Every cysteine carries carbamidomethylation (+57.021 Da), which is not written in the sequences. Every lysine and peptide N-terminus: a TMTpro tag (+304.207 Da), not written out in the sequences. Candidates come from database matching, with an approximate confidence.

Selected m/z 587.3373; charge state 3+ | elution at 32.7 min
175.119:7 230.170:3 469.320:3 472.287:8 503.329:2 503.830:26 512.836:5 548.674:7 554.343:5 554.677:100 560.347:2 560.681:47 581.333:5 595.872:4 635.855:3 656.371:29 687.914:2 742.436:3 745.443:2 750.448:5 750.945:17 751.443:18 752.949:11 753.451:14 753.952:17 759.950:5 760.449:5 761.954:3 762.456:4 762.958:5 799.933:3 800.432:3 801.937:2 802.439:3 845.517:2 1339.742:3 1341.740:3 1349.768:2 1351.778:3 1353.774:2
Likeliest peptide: SKLS(ph)PSPSLR (high)
Modifications: phosphorylation on S4 | Molecular formula: C62[13C]14H133N16[15N]4O24P | Precursor error: +0.6 ppm | Matched intensity: 47% | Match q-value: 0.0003 | Protein's organism: Homo sapiens | Precursor neutral mass: 1758.990 Da
Labelled peaks:
175.119  y1
472.287  y4
656.371  y6
469.320  b3²⁺
503.830  b4-H3PO4²⁺
595.872  b6-H3PO4²⁺
635.855  b6-H2O²⁺
687.914  b8-H3PO4²⁺
554.677  precursor-H3PO4³⁺
581.333  precursor-H2O³⁺

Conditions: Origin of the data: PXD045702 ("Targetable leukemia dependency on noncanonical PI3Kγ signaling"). Origin (species): Homo sapiens. Sample details: extract: phosphopeptide enrichment (Fe-NTA). Proteins were cut into peptides with trypsin. Spectra were acquired by HCD fragmentation; the instrument was Orbitrap Fusion Lumos.